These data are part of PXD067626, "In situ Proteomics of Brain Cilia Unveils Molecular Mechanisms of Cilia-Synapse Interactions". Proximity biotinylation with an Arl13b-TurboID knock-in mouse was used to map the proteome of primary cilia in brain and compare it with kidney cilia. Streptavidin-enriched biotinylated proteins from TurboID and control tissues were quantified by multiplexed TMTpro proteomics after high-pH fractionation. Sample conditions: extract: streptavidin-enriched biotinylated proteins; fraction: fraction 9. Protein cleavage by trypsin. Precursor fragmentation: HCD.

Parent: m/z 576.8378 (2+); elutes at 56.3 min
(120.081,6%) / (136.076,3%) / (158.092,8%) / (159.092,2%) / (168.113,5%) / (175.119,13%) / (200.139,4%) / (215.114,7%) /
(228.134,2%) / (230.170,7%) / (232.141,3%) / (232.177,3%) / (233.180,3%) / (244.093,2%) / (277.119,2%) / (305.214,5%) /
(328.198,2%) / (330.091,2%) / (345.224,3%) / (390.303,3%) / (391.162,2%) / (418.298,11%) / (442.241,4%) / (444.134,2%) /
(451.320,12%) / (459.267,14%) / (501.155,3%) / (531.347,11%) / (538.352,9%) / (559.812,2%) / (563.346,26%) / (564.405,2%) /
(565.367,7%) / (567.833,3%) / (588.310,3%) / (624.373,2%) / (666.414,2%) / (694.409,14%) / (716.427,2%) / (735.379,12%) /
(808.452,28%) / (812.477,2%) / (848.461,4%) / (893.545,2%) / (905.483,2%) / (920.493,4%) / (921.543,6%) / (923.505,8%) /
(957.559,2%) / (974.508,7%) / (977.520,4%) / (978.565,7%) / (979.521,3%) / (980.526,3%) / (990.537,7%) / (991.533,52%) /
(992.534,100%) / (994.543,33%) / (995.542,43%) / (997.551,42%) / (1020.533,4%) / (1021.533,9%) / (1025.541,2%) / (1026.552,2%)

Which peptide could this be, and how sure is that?
(tmtpro)-LFENIGR (high, 99%)

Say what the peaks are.
immonium F	120.081
y1-NH3	158.092
y1	175.119
y2-NH3	215.114
y2	232.141
cleaved tag	305.214
y3-NH3	328.198
y3	345.224
a1	390.303
internal-FEN	391.162
b1	418.298
y4-NH3	442.241
y4	459.267
b2	565.367
precursor-H2O^2	567.833
y5	588.310
a3	666.414
b3	694.409
y6	735.379
b4	808.452
a5	893.545
b5	921.543
b6	978.565

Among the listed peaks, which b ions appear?
b1, b2, b3, b4, b5 and b6.

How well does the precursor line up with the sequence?
Calc. m/z 576.8385, error -1.1 ppm.

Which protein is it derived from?
Serine/threonine-protein kinase STK11 (Stk11, Q9WTK7), residues 263 to 269 (shared; other genes: 1).

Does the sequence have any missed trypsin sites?
None.